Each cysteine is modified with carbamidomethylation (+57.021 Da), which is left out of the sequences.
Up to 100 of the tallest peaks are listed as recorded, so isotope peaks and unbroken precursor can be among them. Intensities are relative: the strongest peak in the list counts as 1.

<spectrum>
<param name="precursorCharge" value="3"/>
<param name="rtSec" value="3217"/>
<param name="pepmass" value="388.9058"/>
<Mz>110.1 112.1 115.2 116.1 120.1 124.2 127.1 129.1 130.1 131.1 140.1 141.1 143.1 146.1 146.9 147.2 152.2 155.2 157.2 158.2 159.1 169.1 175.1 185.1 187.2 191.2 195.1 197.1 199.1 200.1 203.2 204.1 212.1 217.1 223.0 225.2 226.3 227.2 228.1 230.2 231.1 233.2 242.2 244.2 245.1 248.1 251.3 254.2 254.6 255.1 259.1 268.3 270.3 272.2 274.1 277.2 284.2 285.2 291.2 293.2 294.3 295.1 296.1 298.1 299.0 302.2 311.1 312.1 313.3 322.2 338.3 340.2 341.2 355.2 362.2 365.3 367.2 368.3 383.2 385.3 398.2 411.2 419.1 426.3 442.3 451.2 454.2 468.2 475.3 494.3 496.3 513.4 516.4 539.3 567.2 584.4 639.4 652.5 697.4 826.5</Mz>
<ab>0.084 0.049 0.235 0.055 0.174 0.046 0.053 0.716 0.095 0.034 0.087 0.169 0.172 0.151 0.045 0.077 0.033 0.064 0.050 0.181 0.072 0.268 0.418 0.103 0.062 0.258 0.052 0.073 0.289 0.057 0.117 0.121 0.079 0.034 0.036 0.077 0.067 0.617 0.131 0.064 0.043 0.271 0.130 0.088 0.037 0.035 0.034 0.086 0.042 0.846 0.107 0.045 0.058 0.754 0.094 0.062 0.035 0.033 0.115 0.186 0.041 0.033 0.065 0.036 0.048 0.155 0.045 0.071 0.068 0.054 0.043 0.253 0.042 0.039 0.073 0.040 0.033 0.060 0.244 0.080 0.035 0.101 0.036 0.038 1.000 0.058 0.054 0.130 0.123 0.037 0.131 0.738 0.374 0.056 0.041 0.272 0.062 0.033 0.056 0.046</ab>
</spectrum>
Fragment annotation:
y1+	175.1
y2+	272.2
y3+	385.3
y4+	442.3
y5+	513.4
y6+	584.4
y7+	697.4
y8+	826.5
b2+	242.2
b4+	468.2
b5++	291.2
b6+	652.5
b7++	362.2
y1-H2O+	157.2
y1-NH3+	158.2
y2-H2O+	254.2
y2-NH3+	255.1
y3-H2O+	367.2
y3-NH3+	368.3
b2-NH3+	225.2
b4-NH3+	451.2
b10++ or y5-NH3+	496.3
parent-H2O+++	383.2
Assignment: LKPEIAAGLPR
Assignment confidence: high, 99%
Runners-up: none
PTMs: none; Chemical formula: C53H93N15O14; Explained intensity: 41%; Bond coverage: 9 of 10; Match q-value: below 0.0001; Protein match: ABC transporter domain-containing protein (AB1Y20_015341, A0AB34K0K0); Order not fixed by the main ion series: L1-K2

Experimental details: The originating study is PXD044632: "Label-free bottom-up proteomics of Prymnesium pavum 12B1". The sample was prepared from Prymnesium parvum. Lyophilized cells lysed in urea/SDS buffer, sonicated, reduced (DTT), alkylated (IAA), trypsin digested; nanoLC C18 (150 mm) 183-min gradient, Orbitrap Fusion positive mode, data-dependent HCD with ion-trap MS2. The sample: strain: 12B1; material: lyophilized cell pellet; extract: tryptic peptides (urea/SDS lysate). Digestion of the proteins employed trypsin. Tandem mass spectra were obtained on Orbitrap Fusion by means of HCD fragmentation. Expect fragment mass errors of up to 0.5 m/z.